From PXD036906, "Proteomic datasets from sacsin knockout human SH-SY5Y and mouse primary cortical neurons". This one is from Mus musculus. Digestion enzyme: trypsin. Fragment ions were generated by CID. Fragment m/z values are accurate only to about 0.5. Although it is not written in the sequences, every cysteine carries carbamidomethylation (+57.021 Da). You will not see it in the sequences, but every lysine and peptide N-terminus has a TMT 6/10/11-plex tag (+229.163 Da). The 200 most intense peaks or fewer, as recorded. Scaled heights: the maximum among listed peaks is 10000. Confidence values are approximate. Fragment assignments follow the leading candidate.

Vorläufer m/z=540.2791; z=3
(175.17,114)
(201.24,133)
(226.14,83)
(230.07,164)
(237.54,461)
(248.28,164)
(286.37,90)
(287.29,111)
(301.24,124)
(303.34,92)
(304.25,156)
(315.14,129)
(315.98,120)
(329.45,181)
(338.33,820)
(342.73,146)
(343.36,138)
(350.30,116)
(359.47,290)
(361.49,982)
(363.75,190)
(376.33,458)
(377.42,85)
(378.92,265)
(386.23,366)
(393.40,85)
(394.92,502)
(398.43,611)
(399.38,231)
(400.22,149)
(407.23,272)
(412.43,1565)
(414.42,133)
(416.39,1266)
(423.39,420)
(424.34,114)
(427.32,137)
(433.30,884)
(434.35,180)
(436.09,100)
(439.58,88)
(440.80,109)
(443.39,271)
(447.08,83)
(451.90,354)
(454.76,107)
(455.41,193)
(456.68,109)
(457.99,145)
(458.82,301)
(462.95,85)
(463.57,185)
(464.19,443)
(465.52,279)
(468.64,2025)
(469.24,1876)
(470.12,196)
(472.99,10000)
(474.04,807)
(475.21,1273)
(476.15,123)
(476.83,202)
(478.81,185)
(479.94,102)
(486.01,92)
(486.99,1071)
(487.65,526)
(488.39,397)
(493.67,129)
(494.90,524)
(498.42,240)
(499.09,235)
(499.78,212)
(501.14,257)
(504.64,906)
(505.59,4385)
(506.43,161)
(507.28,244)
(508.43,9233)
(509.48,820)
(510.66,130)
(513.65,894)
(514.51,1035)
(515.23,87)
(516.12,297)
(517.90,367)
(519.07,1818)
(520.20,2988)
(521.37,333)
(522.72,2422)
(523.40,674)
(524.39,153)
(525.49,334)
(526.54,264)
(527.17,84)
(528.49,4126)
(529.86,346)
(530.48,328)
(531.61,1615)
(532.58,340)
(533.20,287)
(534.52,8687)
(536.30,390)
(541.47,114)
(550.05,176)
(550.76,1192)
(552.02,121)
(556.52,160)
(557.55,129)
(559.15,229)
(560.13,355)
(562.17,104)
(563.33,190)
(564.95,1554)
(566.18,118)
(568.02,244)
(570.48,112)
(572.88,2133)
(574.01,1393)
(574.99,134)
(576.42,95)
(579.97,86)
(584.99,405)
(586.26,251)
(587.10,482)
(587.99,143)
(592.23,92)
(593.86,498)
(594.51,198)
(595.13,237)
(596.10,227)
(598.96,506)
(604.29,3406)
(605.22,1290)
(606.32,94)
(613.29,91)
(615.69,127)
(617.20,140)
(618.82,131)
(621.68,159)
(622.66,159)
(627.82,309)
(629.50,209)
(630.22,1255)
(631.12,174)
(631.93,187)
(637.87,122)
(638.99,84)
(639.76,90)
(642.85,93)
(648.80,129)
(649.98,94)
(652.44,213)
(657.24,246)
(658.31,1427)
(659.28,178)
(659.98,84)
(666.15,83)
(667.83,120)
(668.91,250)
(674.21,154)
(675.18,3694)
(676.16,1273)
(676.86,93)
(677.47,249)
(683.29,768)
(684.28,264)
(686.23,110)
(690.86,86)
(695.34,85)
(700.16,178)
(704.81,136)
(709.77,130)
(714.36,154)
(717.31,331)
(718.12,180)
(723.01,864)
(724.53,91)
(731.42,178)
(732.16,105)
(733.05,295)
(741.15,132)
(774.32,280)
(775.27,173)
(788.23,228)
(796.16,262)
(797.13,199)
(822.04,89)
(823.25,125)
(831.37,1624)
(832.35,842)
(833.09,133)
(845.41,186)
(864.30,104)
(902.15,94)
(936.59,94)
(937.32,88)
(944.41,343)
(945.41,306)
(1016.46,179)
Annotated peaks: 475.21 is y4 | 604.29 is y5 | 675.18 is y6 | 338.33 is y6(2+) | 788.23 is y7 | 559.15 is b3 | 717.31 is b5 | 774.32 is b6 | 831.37 is b7 | 416.39 is b7(2+) | 944.41 is b8 | 472.99 is b8(2+) | 508.43 is b9(2+) | 572.88 is b10(2+) | 723.01 is b13(2+) | 657.24 is y6-H2O | 658.31 is b12(2+) or y6-NH3 | 534.52 is precursor-H2O(3+) | 476.15 is y4 13C | 605.22 is y5 13C | 676.16 is y6 13C | 718.12 is b5 13C | 775.27 is b6 13C | 832.35 is b7 13C
Shortlist:
* LSEASGGLAENGER [0.99]
Modifications: only the fixed ones | Theoretical neutral mass: 1617.8161 Da | Mass error: -0.4 ppm | Matched intensity: 43% | Bonds covered: 8 of 13 | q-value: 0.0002 | Protein: Zinc finger CCCH domain-containing protein 15 (Zc3h15, Q3TIV5) | Species: Mus musculus